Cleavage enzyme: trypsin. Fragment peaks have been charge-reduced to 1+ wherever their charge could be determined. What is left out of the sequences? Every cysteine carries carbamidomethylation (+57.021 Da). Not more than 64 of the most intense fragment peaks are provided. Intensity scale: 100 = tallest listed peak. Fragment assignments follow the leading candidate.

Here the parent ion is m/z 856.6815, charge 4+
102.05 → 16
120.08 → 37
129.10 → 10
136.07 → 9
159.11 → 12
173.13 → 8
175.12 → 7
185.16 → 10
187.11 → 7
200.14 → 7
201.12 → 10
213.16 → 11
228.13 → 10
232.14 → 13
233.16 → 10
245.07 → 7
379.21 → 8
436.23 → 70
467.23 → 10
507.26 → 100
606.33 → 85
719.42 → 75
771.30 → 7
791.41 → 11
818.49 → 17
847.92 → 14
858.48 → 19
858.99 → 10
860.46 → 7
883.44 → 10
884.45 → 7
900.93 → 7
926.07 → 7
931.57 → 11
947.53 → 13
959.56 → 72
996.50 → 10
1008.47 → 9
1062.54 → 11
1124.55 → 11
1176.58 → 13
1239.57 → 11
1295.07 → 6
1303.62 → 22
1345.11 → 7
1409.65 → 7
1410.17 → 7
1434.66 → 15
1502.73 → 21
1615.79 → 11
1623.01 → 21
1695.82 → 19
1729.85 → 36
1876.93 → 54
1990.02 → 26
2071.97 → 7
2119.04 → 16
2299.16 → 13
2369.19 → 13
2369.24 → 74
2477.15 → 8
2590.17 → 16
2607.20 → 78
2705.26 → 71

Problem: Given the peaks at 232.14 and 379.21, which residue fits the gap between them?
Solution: Delta = 147.07; match: phenylalanine (F) (residue mass 147.07).

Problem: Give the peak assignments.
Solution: {"y1 +R": 175.12, "y2 +G": 232.14, "y3 +F": 379.21, "y4 +G": 436.23, "y5 +A": 507.26, "y6 +V": 606.33, "y7 +L": 719.42, "y8 +V": 818.49, "y9 +E": 947.53, "y10 +D": 1062.54, "y11 +N": 1176.58, "y13 +EE": 1434.66, "y15^2+ +FI": 847.92, "b9": 959.56, "b14": 1502.73, "b15 +L": 1615.79, "b16 +N": 1729.85, "b17 +F": 1876.93, "b18 +I": 1990.02, "b19 +E": 2119.04, "b20^2+ +E": 1124.55, "b22 +ND": 2477.15, "b23^2+ +E": 1303.62, "b24 +V": 2705.26, "b23-17^2+": 1295.07, "a9": 931.57, "int(VL-28)": 185.16, "int(LN-28)": 200.14, "int(VL)": 213.16, "int(LN)": 228.13, "int(DE)": 245.07, "imm(E)": 102.05, "imm(F)": 120.08}

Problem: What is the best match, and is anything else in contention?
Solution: NGKKITAFVPNDGCLNFIEENDEVLVAGFGR - high, 99%

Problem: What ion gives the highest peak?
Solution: m/z 507.26 is assigned as y5, that is, the last 5 residues (AGFGR), charge 1+.

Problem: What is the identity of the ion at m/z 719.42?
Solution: The signal at m/z 719.42 is annotated y7: the last 7 residues (LVAGFGR), charge 1+.

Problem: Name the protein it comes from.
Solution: Small ribosomal subunit protein uS12 (RPS23, P62266, Homo sapiens), residues 77 to 107.

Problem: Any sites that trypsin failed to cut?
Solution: 2 left uncut: after K3 and K4.